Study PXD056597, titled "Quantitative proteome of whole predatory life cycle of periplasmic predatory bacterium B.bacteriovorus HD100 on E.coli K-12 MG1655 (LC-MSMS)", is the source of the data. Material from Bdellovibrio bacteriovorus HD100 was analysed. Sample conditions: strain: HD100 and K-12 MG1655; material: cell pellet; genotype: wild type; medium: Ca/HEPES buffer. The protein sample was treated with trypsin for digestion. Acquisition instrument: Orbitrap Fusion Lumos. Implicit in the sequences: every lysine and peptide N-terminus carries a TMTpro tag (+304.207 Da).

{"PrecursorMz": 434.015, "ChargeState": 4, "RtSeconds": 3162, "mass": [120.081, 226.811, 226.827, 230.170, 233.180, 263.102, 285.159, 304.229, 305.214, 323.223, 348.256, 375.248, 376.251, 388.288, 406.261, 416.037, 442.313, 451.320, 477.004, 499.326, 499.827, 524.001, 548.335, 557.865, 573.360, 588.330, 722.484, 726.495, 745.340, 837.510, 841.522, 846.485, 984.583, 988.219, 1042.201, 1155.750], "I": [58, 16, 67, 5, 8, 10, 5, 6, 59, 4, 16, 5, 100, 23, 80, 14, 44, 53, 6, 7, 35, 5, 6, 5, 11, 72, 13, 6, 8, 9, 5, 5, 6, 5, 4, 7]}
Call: APDFDKK, probability 99%
PTMs: only the fixed ones; Formula: C61[13C]21H132N12[15N]6O21; Calculated mass: 1732.0341 Da; Intensity explained: 59%; Backbone bonds with an ion: 5 of 6; Protein: Uncharacterized protein (Bd1970, Q6MLN7); Location: 88-94; Protein's organism: Bdellovibrio bacteriovorus; Precursor neutral mass: 1732.031 Da; Order not fixed by the main ion series: P2-D3
What each peak is:
- 120.081: F immonium
- 263.102: DF internal
- 305.214: whole tag
- 348.256: a1
- 376.251: b1
- 442.313: y2++
- 451.320: y1
- 499.827: y3++
- 548.335: DK internal
- 573.360: y4++
- 588.330: b3